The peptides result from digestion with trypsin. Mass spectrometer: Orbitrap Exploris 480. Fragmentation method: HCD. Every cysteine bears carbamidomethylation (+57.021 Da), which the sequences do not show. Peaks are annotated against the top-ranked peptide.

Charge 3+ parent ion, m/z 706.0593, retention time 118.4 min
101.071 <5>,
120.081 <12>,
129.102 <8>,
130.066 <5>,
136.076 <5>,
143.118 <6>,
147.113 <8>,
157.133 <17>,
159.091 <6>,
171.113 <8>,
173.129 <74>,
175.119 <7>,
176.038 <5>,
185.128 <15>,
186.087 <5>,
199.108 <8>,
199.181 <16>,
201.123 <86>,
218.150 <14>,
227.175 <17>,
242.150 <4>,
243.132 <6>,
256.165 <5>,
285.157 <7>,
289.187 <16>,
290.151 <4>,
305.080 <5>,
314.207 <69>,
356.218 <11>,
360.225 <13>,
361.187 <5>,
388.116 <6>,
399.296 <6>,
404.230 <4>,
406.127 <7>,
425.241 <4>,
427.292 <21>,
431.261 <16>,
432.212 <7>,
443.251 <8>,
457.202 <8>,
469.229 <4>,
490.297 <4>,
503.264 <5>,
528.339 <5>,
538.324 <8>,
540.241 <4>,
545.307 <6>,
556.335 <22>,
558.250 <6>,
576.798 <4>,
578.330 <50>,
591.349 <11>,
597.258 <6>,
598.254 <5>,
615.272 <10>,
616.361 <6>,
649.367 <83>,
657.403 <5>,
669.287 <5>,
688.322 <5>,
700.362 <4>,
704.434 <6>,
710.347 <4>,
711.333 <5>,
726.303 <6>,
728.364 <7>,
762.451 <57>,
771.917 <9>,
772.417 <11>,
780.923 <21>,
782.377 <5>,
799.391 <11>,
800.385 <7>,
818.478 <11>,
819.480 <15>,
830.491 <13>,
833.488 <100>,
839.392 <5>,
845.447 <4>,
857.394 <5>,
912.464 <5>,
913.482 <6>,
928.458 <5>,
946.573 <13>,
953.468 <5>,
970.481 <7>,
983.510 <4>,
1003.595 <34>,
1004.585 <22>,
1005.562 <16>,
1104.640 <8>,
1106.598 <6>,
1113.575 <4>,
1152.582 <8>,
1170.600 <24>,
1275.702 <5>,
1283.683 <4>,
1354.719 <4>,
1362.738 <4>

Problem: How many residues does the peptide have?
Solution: It contains 22 residues.

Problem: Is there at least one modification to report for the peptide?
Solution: The answer is no.

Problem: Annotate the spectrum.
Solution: y1 at 147.113; y2 at 218.150; y3 at 289.187; y4 at 360.225; y5 at 431.261; y6 at 578.330; y7 at 649.367; y8 at 762.451; y9 at 833.488; y10 at 946.573; y11 at 1003.595; y12 at 1104.640; y14 at 1275.702; y15 at 1362.738; y17++ at 780.923; y18++ at 845.447; b2 at 201.123; b3 at 314.207; b4 at 427.292; b5 at 556.335; b11 at 1113.575; b12 at 1170.600; b13 at 1283.683; b14 at 1354.719; y1-H2O at 129.102; y17-H2O++ at 771.917; b5-H2O at 538.324; b12-H2O at 1152.582; a2 at 173.129; a4 at 399.296; a5 at 528.339; internal-GI-CO at 143.118; internal-IA-CO at 157.133; internal-GI at 171.113; internal-IA at 185.128; internal-PT at 199.108; internal-LI-CO at 199.181; internal-LI at 227.175; internal-GIA at 242.150; internal-IE at 243.132; internal-ALA at 256.165; internal-AAAA at 285.157; internal-AFA at 290.151; internal-LIE at 356.218; internal-AFAA at 361.187; internal-PTSGN at 457.202; internal-PTSGNT at 558.250; imm F at 120.081; y17-H2O++ M+1 at 772.417

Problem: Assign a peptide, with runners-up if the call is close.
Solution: TVLIEPTSGNTGIALAFAAAAK (very high, 99%)

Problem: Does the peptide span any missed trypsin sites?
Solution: No missed cleavages.

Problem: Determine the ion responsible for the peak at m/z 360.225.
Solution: For m/z 360.225, the assignment is y4: the last 4 residues (AAAK), charge 1+.

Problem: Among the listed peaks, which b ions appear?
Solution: b2, b3, b4, b5, b11, b12, b13 and b14.